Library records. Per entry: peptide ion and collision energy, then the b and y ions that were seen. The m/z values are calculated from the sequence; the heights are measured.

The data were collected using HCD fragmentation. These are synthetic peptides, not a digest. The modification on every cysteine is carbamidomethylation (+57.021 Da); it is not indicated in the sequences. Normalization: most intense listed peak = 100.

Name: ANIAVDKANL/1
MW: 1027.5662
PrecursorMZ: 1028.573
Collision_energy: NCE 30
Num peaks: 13
186.087 40 b2
299.171 82 b3
370.208 100 b4
445.277 41 y4
469.277 45 b5
560.304 46 y5
584.304 15 b6
659.372 18 y6
712.399 16 b7
730.409 14 y7
783.436 67 b8
843.493 6 y8
897.479 28 b9

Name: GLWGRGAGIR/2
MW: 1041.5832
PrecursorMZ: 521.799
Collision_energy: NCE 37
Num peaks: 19
171.113 19 b2
175.119 100 y1
288.203 2 y2
315.196 3 y6++
343.706 8 y7++
345.224 8 y3
349.690 1 b7++
357.192 6 b3
414.214 4 b4
416.262 6 y4
436.746 19 y8++
473.283 55 y5
493.288 5 y9++
570.315 12 b5
686.406 3 y7
698.373 12 b7
755.395 33 b8
868.479 19 b9
872.485 2 y8

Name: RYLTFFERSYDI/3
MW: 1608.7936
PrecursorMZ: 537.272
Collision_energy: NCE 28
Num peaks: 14
132.102 25 y1
247.129 10 y2
433.256 5 b3
465.222 3 y7++
534.303 15 b4
557.296 4 b8++
600.812 6 b9++
653.325 4 y5
681.372 18 b5
682.343 19 b10++
739.857 100 b11++
782.368 11 y6
828.440 3 b6
929.436 11 y7

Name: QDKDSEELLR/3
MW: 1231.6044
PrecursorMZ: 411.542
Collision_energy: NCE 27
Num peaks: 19
144.605 1 y2++
175.119 42 y1
201.147 8 y3++
244.093 1 b2
287.627 1 b5++
288.203 74 y2
352.148 1 b6++
372.188 1 b3
401.287 100 y3
416.670 2 b7++
495.267 8 y8++
530.330 88 y4
552.780 13 y9++
574.247 5 b5
659.372 9 y5
703.289 3 b6
746.404 10 y6
832.332 2 b7
861.431 13 y7

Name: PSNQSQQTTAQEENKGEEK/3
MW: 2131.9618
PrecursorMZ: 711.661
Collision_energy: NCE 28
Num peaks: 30
147.113 22 y1
185.092 35 b2
276.155 36 y2
299.135 19 b3
417.204 6 y7++
427.194 44 b4
462.219 16 y4
514.226 16 b5
545.754 15 y9++
581.273 18 y10++
631.797 15 y11++
642.284 19 b6
682.320 22 y12++
704.357 14 y6
746.350 20 y13++
770.343 14 b7
810.379 28 y14++
833.400 22 y7
853.895 100 y15++
871.390 7 b8
917.924 41 y16++
929.414 40 b17++
962.443 29 y8
974.946 95 y17++
993.935 16 b18++
1018.462 97 y18++
1090.501 22 y9
1161.538 19 y10
1262.586 9 y11
1363.634 8 y12

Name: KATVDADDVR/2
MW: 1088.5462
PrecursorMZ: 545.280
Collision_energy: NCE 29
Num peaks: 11
175.119 22 y1
200.139 9 b2
258.145 7 b5++
274.187 100 y2
515.282 7 b5
575.278 12 y5
690.305 40 y6
789.374 7 y7
816.373 58 b8
890.421 27 y8
961.458 27 y9

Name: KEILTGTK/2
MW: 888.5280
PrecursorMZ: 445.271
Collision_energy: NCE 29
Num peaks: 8
147.113 30 y1
248.160 5 y2
305.182 6 y3
406.230 31 y4
519.314 23 y5
632.398 69 y6
743.430 26 b7
761.440 100 y7

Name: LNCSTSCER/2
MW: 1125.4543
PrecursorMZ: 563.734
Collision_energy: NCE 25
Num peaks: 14
175.119 7 y1
228.134 48 b2
304.162 4 y2
370.156 3 y6++
388.165 27 b3
450.171 40 y7++
464.192 7 y3
475.197 4 b4
507.192 37 y8++
551.224 28 y4
652.272 37 y5
739.304 61 y6
899.335 100 y7
1013.378 12 y8

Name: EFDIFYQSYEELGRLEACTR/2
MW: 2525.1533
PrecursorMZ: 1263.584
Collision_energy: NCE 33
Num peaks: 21
175.119 21 y1
276.167 4 y2
277.118 2 b2
392.145 25 b3
436.197 3 y3
505.229 15 b4
507.234 35 y4
602.809 10 y10++
636.277 7 y5
652.298 10 b5
749.361 18 y6
792.378 7 y13++
856.407 4 y14++
937.939 7 y15++
962.484 3 y8
1011.473 7 y16++
1068.015 100 y17++
1075.568 8 y9
1125.528 5 y18++
1199.063 17 y19++
1204.610 3 y10

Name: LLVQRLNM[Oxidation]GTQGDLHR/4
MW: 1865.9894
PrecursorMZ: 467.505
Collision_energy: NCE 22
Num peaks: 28
175.119 1 y1
213.135 3 y3++
227.175 20 b2
270.648 1 y4++
299.159 1 y5++
312.178 2 y2
326.244 1 b3
362.247 1 b6++
363.188 1 y6++
382.177 1 y10+++
413.712 1 y7++
425.262 2 y3
442.223 3 y8++
471.905 2 y12+++
514.592 14 y13+++
515.740 2 y9++
540.289 2 y4
547.614 100 y14+++
572.762 1 y10++
585.309 18 y15+++
597.310 9 y5
629.304 1 y11++
707.354 2 y12++
721.875 1 b13++
725.369 6 y6
771.384 3 y13++
826.417 1 y7
883.438 1 y8

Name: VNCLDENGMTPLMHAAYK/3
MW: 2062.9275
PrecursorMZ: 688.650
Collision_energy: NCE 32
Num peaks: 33
147.113 19 y1
214.119 44 b2
295.158 1 y5++
310.176 14 y2
360.679 1 y6++
374.149 30 b3
381.213 14 y3
417.221 3 y7++
452.250 19 y4
465.747 42 y8++
487.233 2 b4
516.271 11 y9++
589.309 27 y5
602.260 3 b5
610.302 5 y11++
667.323 5 y12++
720.350 22 y6
731.303 2 b6
731.844 5 y13++
789.358 11 y14++
833.434 12 y7
845.346 1 b7
845.900 8 y15++
902.367 11 b8
925.915 8 y16++
930.487 100 y8
982.937 2 y17++
1031.534 30 y9
1162.575 6 y10
1219.596 11 y11
1333.639 4 y12
1462.682 2 y13
1577.709 3 y14